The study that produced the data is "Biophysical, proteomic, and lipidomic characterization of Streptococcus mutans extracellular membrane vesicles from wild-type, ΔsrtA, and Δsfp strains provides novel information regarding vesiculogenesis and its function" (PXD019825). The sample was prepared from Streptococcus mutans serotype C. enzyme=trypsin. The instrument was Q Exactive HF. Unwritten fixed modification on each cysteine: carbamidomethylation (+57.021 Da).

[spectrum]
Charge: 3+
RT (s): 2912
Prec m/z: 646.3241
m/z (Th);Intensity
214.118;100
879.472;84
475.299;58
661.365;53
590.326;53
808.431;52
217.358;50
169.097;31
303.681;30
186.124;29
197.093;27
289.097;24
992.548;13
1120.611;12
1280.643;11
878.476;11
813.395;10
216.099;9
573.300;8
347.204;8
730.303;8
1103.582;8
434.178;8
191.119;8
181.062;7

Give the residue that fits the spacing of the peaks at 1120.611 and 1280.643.
The gap is 160.032, which matches cysteine (C) with carbamidomethylation, residue mass 160.031.

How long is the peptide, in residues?
Length: 17 residues.

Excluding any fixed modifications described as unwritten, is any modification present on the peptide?
Yes, this peptide has deamidation on N13.

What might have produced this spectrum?
VNVNTECQIAFAN[Deamidated]ATRK [0.95]

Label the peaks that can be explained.
475.299,y4
590.326,y5
661.365,y6
808.431,y7
879.472,y8
992.548,y9
1120.611,y10
1280.643,y11
214.118,b2
573.300,y5-NH3
1103.582,y10-NH3
197.093,b2-NH3
186.124,a2
216.099,int(NT)
289.097,int(CQ)

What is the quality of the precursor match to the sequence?
Error in ppm: +1.7 (calculated m/z 646.3230).

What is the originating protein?
Fructose-bisphosphate aldolase (fba, Q9ZES7), residues 129 to 145.